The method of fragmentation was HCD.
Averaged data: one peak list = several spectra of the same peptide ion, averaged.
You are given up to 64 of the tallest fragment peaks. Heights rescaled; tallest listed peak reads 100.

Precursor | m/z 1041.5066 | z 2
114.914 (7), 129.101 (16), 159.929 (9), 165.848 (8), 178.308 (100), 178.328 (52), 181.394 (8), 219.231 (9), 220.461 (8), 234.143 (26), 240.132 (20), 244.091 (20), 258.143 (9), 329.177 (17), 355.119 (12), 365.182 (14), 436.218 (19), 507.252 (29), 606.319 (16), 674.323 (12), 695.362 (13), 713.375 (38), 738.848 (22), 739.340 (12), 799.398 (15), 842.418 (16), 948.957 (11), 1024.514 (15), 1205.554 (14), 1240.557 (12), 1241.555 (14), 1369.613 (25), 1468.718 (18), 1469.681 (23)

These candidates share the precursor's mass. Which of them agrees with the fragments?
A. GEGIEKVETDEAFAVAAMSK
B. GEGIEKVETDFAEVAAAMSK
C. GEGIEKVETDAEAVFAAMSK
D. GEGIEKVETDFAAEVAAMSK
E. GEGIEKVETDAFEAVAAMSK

It is D, GEGIEKVETDFAAEVAAMSK.

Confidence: 99%
Peak assignments: 234.143 (y(2)), 365.182 (y(3)), 436.218 (y(4)), 507.252 (y(5)), 606.319 (y(6)), 1024.514 (y(10)), 1240.557 (y(12)), 1369.613 (y(13)), 1468.718 (y(14)), 244.091 (b(3)), 713.375 (b(7)), 842.418 (b(8)), 1205.554 (b(11)), 674.323 (b(13)^2), 738.848 (b(14)^2), 129.101 (y(1)-H2O), 695.362 (b(7)-H2O), 240.132 (EK-H2O internal), 258.143 (EK internal), 739.340 (b(14)^2+i), 1241.555 (y(12)+i)